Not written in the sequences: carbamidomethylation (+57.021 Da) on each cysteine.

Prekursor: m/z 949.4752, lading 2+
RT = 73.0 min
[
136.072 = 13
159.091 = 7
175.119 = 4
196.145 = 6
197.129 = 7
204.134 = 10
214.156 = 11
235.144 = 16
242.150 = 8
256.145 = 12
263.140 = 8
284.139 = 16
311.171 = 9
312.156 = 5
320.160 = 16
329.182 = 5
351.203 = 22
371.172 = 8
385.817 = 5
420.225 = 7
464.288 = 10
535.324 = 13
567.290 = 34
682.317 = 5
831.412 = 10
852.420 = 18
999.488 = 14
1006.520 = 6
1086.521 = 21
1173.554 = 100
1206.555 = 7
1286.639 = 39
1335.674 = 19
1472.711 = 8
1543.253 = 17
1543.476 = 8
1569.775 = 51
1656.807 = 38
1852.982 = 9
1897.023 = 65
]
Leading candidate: QISPWISSFGIDSASFR
Assignment confidence: confident
Modifications: none; Formula: C87H128N22O26; Precursor error: -0.6 ppm; Bonds covered: 11 of 16; Stretches of unproven order: Q1-I2, G10-I11, S13-F16
Ions assigned: 159.09 [Imm-W]; 175.12 [y(1)]; 214.16 [a(2)]; 242.15 [b(2)]; 256.15 [int(PW-CO)]; 284.14 [int(PW)]; 311.17 [b(3)-H2O]; 312.16 [b(3)-NH3]; 329.18 [b(3)]; 371.17 [int(SPW)]; 567.29 [y(5)]; 682.32 [y(6)]; 852.42 [y(8)]; 999.49 [y(9)]; 1086.52 [y(10)]; 1173.55 [y(11)]; 1286.64 [y(12)]; 1472.71 [y(13)]; 1569.78 [y(14)]; 1656.81 [y(15)]
Likely also present: VYGAGIDTLDNEIAIFGK (2+, m/z 948.49): 204.13 [y(2)]; 263.14 [b(2)]; 320.16 [b(3)]; 351.20 [y(3)]; 464.29 [y(4)]; 535.32 [y(5)]; 1006.52 [y(9)]; 1335.67 [y(12)]

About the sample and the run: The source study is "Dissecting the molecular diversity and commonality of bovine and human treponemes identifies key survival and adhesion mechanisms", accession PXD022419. Recorded for this sample: organism: Treponema phagedenis; material: cell pellet. Proteolysis was carried out with trypsin. The experiment used Q Exactive as its mass spectrometer.